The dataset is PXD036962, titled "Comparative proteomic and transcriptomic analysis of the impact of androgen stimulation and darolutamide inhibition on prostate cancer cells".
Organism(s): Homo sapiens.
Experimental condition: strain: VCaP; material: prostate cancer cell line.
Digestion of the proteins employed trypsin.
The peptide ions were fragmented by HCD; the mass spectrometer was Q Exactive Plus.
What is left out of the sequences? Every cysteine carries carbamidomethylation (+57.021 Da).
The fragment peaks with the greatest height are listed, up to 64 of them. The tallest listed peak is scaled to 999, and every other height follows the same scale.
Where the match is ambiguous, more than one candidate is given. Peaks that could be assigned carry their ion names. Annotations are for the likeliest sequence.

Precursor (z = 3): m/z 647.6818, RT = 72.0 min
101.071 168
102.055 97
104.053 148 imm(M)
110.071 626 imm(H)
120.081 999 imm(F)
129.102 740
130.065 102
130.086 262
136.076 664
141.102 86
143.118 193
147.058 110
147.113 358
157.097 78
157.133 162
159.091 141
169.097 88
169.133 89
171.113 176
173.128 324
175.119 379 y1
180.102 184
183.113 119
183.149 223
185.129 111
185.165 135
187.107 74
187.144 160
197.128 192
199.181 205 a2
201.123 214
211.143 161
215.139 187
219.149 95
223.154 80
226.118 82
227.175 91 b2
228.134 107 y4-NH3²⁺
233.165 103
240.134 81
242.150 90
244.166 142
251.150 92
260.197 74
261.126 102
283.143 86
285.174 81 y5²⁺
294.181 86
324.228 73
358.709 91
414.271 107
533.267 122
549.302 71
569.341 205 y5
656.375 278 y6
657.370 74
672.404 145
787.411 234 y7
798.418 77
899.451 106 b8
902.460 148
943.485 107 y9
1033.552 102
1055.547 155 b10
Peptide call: LLHSFVDSVGVMSPPLSR (confidence 90%)
Modifications: none; Chemical formula: C87H141N23O25S; Backbone bonds with an ion: 8 of 17; Protein: Sterol regulatory element-binding protein 2 (SREBF2, Q12772); Protein positions: 843-860; Observed mass: 1940.024 Da